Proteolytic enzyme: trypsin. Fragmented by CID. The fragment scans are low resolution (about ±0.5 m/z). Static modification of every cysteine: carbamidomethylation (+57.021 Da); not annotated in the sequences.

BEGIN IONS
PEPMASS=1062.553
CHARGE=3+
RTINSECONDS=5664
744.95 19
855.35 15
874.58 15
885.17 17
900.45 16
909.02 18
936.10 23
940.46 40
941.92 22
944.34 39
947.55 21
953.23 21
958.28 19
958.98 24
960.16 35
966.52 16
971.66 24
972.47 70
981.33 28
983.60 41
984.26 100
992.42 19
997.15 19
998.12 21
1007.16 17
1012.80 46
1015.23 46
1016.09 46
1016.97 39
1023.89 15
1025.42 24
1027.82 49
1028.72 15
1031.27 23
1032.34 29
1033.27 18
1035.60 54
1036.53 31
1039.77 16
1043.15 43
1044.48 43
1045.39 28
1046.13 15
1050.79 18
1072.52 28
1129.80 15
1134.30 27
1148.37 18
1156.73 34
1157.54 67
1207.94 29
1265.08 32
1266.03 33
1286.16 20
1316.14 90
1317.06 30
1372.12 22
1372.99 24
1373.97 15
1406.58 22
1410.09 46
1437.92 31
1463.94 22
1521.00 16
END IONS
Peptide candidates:
1. EALELTDTGLLSGSEERVQVALEELQDLK [near certain]
PTMs: none
Molecular formula: C136H229N35O52
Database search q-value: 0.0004
Order not fixed by the main ion series: E1-L3, T8-L10, L11-S12, G13-S14, E15-Q19, V20-Q26, L28-K29
Fragment ions: 1157.54 y10, 900.45 y15++, 972.47 y17++ +GS, 1072.52 y19++ +LS, 1207.94 y22++ +TGL, 1265.08 y23++ +D, 1316.14 y24++ +T, 1372.12 y25++ +L, 958.28 y26+++ +E, 1406.58 b26++, 1463.94 b27++ +D, 855.35 b8-H2O, 1025.42 b10-H2O, 941.92 b18-H2O++, 1015.23 b19++ or y18++, 1156.73 b22++ or b11